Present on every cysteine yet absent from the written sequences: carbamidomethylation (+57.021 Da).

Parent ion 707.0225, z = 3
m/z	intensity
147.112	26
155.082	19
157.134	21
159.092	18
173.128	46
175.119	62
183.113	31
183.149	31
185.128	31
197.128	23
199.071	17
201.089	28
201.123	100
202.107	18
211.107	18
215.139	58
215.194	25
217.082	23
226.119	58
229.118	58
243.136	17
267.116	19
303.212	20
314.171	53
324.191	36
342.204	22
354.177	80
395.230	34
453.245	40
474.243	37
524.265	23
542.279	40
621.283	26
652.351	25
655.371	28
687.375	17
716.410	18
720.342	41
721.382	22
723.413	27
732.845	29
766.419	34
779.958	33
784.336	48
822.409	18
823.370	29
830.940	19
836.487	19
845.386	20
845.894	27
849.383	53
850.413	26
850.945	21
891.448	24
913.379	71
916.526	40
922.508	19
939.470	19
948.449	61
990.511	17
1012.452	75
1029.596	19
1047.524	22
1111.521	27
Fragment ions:
175.12 → y1
201.12 → a2
202.11 → y3++
211.11 → b2-H2O
229.12 → b2
314.17 → int. LAE
324.19 → b3-H2O
342.20 → b3
354.18 → int. PQQ
395.23 → b4-H2O
453.25 → int. PQQV
474.24 → y4
524.27 → b5-H2O
542.28 → b5
621.28 → y5
655.37 → b6
720.34 → y6-CH4SO
732.85 → y12++
784.34 → y6
845.39 → y14-NH3++
845.89 → y14-NH3++ M+1
849.38 → y7-CH4SO
913.38 → y7
948.45 → y8-CH4SO
990.51 → b9-H2O
1012.45 → y8
1047.52 → y9-CH4SO
1111.52 → y9
Best candidate: EVLAEIPQQVVEYM[Oxidation]ANNR
Match confidence: very high
Lower-ranked matches: none in contention
Modifications: oxidation on M14
Molecular formula: C91H147N25O31S
Precursor error: +1.9 ppm
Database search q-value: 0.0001
Species: Ectocarpus siliculosus
Neutral mass: 2118.046 Da

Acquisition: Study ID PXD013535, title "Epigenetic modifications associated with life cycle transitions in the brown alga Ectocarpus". Origin (species): Ectocarpus siliculosus. Sample conditions: strain: Ec32; material: histones from isolated nuclei; extract: acid-extracted histones, SDS-PAGE gel band, protease digest. The proteins underwent trypsin digestion. Spectra from Q Exactive HF-X, fragmentation method HCD.